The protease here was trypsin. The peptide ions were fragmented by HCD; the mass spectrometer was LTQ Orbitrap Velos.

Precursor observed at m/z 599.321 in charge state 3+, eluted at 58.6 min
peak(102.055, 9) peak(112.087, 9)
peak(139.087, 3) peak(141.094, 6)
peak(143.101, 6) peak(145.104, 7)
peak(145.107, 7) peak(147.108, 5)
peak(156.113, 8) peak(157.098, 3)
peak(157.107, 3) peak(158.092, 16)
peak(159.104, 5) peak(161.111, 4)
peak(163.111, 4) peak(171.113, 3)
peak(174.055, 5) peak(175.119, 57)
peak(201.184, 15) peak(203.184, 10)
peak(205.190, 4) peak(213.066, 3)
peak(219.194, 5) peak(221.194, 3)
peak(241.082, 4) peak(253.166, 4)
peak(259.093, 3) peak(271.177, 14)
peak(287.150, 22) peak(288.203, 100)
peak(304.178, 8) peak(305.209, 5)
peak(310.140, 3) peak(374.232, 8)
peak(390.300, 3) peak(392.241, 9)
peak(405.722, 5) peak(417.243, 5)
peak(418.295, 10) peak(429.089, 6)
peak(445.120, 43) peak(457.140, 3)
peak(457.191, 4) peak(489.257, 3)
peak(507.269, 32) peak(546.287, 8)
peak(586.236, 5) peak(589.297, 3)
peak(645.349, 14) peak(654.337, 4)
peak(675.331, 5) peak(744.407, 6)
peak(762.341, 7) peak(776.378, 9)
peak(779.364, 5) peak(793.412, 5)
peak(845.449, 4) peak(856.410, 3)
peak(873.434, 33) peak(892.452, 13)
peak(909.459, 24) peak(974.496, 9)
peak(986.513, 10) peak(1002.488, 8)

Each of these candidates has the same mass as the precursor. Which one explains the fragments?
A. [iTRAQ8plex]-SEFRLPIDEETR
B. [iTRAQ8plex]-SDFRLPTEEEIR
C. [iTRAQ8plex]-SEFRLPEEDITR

B; [iTRAQ8plex]-SDFRLPTEEEIR.

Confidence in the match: 99%
Fragment matches:
mz,ion
102.055,imm E
112.087,imm R-NH3
157.107,y1-H2O
158.092,y1-NH3
175.119,y1
241.082,int EE-H2O
259.093,int EE
271.177,y2-NH3
288.203,y2
304.178,int FR
305.209,cleaved tag
392.241,b1
405.722,b4++
417.243,y3
457.191,int PTEE
489.257,b2-H2O
507.269,b2
546.287,y4
586.236,int PTEEE
645.349,y10++
654.337,b3
675.331,y5
776.378,y6
793.412,b4-NH3
856.410,y7-NH3
873.434,y7
986.513,y8